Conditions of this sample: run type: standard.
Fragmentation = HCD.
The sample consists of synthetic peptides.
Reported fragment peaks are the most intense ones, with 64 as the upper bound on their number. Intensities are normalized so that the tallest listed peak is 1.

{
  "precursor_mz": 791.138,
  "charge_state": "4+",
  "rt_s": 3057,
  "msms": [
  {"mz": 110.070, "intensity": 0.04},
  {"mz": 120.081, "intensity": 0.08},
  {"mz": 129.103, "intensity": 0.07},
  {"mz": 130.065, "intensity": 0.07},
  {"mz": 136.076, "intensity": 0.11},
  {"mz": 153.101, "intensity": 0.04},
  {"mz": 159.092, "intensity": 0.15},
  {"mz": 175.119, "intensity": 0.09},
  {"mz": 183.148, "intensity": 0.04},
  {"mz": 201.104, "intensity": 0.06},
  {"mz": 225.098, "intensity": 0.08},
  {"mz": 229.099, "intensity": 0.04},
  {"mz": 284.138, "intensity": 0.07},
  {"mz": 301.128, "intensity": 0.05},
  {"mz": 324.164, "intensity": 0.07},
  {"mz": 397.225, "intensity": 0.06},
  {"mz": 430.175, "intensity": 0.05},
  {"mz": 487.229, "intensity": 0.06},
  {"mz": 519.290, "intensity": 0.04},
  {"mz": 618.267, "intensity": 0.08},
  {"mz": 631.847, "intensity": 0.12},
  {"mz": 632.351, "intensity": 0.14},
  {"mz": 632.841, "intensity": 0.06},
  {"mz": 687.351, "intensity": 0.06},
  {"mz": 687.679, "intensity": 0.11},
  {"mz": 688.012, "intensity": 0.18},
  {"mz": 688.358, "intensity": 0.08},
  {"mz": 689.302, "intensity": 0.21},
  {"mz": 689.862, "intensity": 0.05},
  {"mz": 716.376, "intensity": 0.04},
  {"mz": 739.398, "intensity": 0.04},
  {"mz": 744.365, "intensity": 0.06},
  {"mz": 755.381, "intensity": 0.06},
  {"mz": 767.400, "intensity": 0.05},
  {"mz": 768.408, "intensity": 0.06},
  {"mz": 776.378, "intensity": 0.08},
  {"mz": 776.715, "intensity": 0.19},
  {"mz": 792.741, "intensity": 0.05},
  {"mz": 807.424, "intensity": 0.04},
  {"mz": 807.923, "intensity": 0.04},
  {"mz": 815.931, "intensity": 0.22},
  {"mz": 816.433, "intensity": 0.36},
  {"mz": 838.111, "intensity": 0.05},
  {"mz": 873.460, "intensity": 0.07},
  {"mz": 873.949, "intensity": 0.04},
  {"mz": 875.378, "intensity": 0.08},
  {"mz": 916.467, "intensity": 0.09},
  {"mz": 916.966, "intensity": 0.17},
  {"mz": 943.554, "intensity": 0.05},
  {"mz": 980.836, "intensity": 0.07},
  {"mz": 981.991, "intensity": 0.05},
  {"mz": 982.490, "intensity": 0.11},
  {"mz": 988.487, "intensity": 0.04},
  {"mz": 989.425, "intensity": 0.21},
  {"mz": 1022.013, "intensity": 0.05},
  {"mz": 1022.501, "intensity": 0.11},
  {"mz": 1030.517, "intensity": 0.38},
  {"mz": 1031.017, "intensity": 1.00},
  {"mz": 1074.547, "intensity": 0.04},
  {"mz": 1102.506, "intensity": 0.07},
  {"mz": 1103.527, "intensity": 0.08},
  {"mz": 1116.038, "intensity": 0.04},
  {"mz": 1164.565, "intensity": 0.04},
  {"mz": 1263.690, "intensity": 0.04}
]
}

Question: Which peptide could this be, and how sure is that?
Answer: SHVYMAWNIPMSNPGVDFGDVSERLALR (prob. 99%)

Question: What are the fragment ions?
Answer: 110.070 (Imm-H), 120.081 (Imm-F), 136.076 (Imm-Y), 159.092 (Imm-W), 175.119 (y1), 225.098 (b2), 324.164 (b3), 430.175 (internal PMSN), 487.229 (b4), 618.267 (b5), 631.847 (y11(2+)), 632.351 (y11(2+) isotope), 687.351 (y19(3+)), 687.679 (y19(3+) isotope), 688.012 (y19(3+) 2nd isotope), 689.302 (b6), 767.400 (y14(2+)), 807.424 (y15-NH3(2+)), 807.923 (y15-NH3(2+) isotope), 815.931 (y15(2+)), 816.433 (y15(2+) isotope), 875.378 (b7), 916.467 (y17(2+)), 916.966 (y17(2+) isotope), 943.554 (y8), 981.991 (y18(2+)), 989.425 (b8), 1022.013 (y19-NH3(2+)), 1030.517 (y19(2+)), 1102.506 (b9)

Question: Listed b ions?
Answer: b2, b3, b4, b5, b6, b7, b8 and b9.

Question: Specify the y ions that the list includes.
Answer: y1, y8, y11, y14, y15, y17, y18 and y19.

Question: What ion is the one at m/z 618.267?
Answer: m/z 618.267 = b5; the first 5 residues (SHVYM), charge 1+.